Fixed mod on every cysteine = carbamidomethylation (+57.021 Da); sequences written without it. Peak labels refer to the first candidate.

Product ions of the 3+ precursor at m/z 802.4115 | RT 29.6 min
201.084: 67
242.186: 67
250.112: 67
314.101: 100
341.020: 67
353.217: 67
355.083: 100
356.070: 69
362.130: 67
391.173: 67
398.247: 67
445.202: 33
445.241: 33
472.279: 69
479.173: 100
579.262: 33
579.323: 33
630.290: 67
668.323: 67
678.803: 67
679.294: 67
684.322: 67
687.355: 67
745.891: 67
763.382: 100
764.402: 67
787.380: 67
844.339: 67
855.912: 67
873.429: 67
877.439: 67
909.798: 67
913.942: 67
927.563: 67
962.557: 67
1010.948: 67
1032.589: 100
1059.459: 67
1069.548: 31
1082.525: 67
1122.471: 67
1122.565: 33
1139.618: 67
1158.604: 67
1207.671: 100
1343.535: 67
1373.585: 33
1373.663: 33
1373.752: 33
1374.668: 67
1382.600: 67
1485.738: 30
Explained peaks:
1032.589: y9
687.355: y12²⁺ +PDE
787.380: y14²⁺ +AE
873.429: y16²⁺ +TA
398.247: b4
1373.663: b13
1485.738: y13-NH3
913.942: y17-H2O²⁺
Interpretation: GLLNYVTAAEPDEATLSELKDR, about even

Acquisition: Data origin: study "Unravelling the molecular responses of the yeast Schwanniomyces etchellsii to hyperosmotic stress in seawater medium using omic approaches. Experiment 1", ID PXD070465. Sample conditions: organism: Schwanniomyces etchellsii; strain: CECT 11406; material: yeast cells. The proteins were cleaved with trypsin. Instrument of acquisition: TripleTOF 6600+.